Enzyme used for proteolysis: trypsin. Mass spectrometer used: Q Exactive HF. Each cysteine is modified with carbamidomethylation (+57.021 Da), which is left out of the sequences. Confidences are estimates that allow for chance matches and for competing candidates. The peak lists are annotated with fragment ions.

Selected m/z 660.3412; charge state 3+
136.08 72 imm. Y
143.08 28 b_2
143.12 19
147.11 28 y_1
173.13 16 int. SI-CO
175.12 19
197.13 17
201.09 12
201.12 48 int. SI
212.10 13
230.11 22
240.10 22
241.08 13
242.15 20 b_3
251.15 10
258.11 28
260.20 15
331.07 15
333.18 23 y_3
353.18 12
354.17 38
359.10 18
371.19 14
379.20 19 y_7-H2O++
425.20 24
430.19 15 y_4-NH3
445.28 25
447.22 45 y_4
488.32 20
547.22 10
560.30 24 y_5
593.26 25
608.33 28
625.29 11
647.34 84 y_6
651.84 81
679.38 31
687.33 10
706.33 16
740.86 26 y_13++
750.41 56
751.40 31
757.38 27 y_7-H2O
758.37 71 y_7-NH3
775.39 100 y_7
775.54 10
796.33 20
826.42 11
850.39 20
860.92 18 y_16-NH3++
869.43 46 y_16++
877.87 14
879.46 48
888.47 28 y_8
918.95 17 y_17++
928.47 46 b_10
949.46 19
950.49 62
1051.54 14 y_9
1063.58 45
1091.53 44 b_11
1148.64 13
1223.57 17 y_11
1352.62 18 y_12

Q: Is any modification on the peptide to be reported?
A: None.

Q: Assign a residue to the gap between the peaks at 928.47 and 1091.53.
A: Spacing 163.06 -> tyrosine (Y), residue mass 163.06.

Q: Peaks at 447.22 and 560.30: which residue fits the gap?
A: Measured gap 113.08 versus residue mass 113.08: a match to leucine or isoleucine (L/I).

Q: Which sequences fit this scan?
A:
  AAVSGLKEGDYIQSINGEK: 99%
Another precursor seems to contribute: QELAEAAYGQLK (2+), giving b_2 = 258.11; y_2 = 260.20; b_3 = 371.19; y_4 = 445.28; y_5 = 608.33; y_6 = 679.38; y_7 = 750.41; y_8 = 879.46; y_9 = 950.49; y_10 = 1063.58